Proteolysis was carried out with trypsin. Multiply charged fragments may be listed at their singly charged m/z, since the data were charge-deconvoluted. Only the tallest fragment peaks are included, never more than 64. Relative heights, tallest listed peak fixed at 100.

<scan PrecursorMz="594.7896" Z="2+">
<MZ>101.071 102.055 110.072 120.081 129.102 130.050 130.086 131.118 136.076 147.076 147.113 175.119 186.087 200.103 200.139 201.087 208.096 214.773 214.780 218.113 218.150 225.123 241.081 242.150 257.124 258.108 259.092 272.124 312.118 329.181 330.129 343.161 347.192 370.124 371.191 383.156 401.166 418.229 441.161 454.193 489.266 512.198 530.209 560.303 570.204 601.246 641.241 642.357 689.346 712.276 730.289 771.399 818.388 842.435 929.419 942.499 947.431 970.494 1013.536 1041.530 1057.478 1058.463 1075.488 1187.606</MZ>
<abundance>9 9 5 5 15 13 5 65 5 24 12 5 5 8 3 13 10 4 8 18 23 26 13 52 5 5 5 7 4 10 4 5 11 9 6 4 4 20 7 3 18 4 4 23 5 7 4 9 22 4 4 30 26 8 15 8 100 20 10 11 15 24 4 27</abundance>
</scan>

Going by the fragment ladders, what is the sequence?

For the precursor at m/z 594.7896 in charge state 2+, the neutral mass is 1187.565 Da.

y series, C-terminal end first, starting from the mass of water plus a proton (19.018):
y1 147.113: +128.095 = K
y2 218.150: +71.037 = A
y3 347.192: +129.042 = E
y4 418.229: +71.037 = A
y5 489.266: +71.037 = A
y6 560.303: +71.037 = A
y7 689.346: +129.043 = E
y8 818.388: +129.042 = E
y9 947.431: +129.043 = E
y10 1075.488: +128.057 = Q
From the last y ion to the intact peptide (MH+): 113.08 = L/I

b series, read from the N-terminus, starting from a proton (1.007):
b2 242.150: +241.143 = maybe L/I + Q; order not shown
b3 371.191: +129.041 = E

It matches LQEEEAAAEAK, which is 1187.567 Da by calculation. Telling L from I takes more than these masses.

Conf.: almost certain
Marked peaks:
mz,ion
147.113,y1
218.150,y2
347.192,y3
418.229,y4
489.266,y5
560.303,y6
689.346,y7
818.388,y8
947.431,y9
1075.488,y10
242.150,b2
371.191,b3
129.102,y1-H2O
130.086,y1-NH3
200.139,y2-H2O
329.181,y3-H2O
929.419,y9-H2O
1057.478,y10-H2O
1058.463,y10-NH3
225.123,b2-NH3
201.087,int EA
241.081,int EE-H2O
258.108,int QE
259.092,int EE
272.124,int EAA
312.118,int EEA-H2O
330.129,int EEA
343.161,int EAAA
401.166,int EEAA
101.071,imm Q
102.055,imm E